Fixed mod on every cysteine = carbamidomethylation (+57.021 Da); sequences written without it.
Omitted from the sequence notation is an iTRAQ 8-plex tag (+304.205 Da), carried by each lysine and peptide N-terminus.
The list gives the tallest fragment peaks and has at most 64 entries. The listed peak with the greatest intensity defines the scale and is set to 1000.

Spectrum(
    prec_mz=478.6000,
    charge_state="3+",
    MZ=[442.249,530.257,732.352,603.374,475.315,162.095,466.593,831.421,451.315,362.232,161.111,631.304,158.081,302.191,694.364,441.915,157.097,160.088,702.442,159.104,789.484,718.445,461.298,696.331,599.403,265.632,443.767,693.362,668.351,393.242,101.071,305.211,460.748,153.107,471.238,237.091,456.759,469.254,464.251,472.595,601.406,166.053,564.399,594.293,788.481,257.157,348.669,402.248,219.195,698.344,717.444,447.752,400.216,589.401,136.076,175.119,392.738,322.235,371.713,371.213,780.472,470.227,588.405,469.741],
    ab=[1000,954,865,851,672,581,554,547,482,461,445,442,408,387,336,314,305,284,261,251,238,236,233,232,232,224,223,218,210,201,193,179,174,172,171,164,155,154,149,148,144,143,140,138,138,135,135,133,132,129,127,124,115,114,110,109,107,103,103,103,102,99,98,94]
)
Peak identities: 101.071 Q immonium, 175.119 y(1), 265.632 y(4)++, 305.211 cleaved tag, 362.232 b(1), 471.238 y(8)-H2O++, 472.595 p-H2O+++, 475.315 b(2), 530.257 y(4), 603.374 b(3), 631.304 y(5), 702.442 b(4), 732.352 y(6), 831.421 y(7)
First choice: GIQVTTPEER - very strong, 99%
PTMs: only the fixed ones
Chemical formula: C54[13C]7H104N17[15N]O21
Monoisotopic mass: 1432.7829 Da
Explained intensity: 35%
Organism: Phaeodactylum tricornutum
Neutral mass: 1432.778 Da

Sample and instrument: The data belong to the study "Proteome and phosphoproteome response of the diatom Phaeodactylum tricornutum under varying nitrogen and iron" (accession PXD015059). Organism(s): Phaeodactylum tricornutum. Conditions of this sample: material: cells. The protease used was trypsin. Instrument used: LTQ Orbitrap Velos.